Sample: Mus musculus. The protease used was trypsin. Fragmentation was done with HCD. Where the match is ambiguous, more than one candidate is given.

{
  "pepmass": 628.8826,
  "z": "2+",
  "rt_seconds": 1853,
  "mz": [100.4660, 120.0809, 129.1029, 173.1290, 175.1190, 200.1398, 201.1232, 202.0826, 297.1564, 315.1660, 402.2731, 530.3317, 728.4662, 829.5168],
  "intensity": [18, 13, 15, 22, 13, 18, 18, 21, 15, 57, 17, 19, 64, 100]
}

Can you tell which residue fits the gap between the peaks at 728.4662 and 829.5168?
The peaks are 101.0506 apart, matching threonine (T) with residue mass 101.0477.

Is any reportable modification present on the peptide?
Negative.

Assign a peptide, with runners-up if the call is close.
ISNLTVVQAAIK
Estimated probability: 0.99

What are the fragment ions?
y4+	402.27
y5+	530.33
y7+	728.47
y8+	829.52
b2+	201.12
b3+	315.17
y1-H2O+	129.10
b3-H2O+	297.16
a2+	173.13
int(SN)	202.08

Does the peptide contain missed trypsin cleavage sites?
Missed sites: 0.

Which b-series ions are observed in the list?
b2 and b3.

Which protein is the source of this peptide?
Isoform 2 of Inhibitor of nuclear factor kappa-B kinase-interacting protein (Ikbip, Q9DBZ1-2), residues 323 to 334.

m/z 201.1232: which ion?
The ion b2+ accounts for m/z 201.1232: the first 2 residues (IS), charge 1+.